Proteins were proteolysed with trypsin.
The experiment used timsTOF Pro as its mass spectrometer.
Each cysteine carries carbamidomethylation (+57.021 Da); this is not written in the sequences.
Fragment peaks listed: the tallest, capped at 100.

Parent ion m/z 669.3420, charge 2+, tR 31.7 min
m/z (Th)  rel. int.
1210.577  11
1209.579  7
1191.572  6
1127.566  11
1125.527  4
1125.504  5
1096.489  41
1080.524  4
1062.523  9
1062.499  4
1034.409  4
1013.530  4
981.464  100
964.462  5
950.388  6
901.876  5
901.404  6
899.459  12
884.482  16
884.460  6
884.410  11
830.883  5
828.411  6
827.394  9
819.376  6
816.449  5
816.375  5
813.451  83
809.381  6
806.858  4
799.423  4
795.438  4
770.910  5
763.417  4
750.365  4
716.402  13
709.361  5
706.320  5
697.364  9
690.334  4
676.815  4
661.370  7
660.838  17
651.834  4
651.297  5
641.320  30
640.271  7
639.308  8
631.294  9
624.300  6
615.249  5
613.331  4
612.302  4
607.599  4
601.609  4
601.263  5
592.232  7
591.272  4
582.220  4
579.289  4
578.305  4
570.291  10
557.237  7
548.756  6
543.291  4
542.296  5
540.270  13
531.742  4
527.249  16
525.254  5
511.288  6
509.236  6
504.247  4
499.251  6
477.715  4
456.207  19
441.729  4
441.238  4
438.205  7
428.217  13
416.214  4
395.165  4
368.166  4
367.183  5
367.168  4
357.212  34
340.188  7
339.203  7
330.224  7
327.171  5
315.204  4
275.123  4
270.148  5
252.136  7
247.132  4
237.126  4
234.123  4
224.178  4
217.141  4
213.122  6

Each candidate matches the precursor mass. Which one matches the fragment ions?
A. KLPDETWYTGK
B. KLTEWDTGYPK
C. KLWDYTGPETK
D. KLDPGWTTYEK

Select D (KLDPGWTTYEK). b and y ions that find a matching peak: 5 for A, 4 for B, 5 for C and 14 for D.

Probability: 0.99
Assignments: y4+ at 540.270 | y5+ at 641.320 | y6+ at 827.394 | y7+ at 884.410 | y8+ at 981.464 | y9+ at 1096.489 | y9++ at 548.756 | y10+ at 1209.579 | b3+ at 357.212 | b5+ at 511.288 | b6+ at 697.364 | b8+ at 899.459 | b9+ at 1062.523 | b10+ at 1191.572 | y6-H2O+ at 809.381 | b2-H2O+ at 224.178 | b3-H2O+ at 339.203 | b3-NH3+ at 340.188 | b8-NH3++ at 441.729 | prec-NH3++ at 660.838 | int. PGWTTY at 706.320 | y10+ iso1 at 1210.577